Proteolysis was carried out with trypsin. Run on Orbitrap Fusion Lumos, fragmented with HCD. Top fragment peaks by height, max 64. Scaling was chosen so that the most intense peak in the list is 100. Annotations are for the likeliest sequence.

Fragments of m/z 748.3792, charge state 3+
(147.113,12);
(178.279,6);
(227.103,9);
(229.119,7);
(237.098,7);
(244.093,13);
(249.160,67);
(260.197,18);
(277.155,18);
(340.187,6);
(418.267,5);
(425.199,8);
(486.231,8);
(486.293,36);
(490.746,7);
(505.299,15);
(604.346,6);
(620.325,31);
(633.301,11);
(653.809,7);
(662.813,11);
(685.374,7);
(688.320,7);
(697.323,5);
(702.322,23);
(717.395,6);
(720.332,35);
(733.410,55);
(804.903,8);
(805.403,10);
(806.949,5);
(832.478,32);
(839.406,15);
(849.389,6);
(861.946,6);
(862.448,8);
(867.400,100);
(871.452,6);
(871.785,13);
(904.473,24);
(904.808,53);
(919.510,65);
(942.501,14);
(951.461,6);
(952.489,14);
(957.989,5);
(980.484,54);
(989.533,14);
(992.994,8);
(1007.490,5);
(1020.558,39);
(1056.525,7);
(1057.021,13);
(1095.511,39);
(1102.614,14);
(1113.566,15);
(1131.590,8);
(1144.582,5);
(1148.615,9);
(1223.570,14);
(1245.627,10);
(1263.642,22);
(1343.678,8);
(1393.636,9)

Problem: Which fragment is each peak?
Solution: b7 867.400 | y9 919.510 | y7 733.410 | b8 980.484 | b9 1095.511 | y10 1020.558 | b6 720.332 | y8 832.478 | y6 620.325 | b6-H2O 702.322 | y12 1263.642 | y2 260.197 | y5 505.299 | a7 839.406 | a8 952.489 | b10 1223.570 | internal DQ 244.093 | y1 147.113 | b5 633.301 | b11 2+ 662.813 | y12-H2O 1245.627 | y11 1148.615 | b12-H2O 1393.636 | b7-H2O 2+ 425.199 | b4 486.231 | y11-NH3 1131.590 | b8 2+ 490.746 | b11-H2O 2+ 653.809 | internal ID 229.119 | b7-H2O 849.389 | b12-H2O 2+ 697.323 | y4 418.267

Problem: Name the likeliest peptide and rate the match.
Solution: RVDDFSFIDQTSVLDSSALK (prob. 0.99)

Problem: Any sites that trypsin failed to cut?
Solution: Uncut after R1; total 1.

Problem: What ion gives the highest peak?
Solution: What appears at m/z 867.400 is b7, namely the first 7 residues (RVDDFSF), charge 1+.

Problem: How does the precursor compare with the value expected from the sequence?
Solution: Error +1.8 ppm vs. calculated m/z 748.3779.

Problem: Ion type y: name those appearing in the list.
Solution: y1, y2, y4, y5, y6, y7, y8, y9, y10, y11 and y12.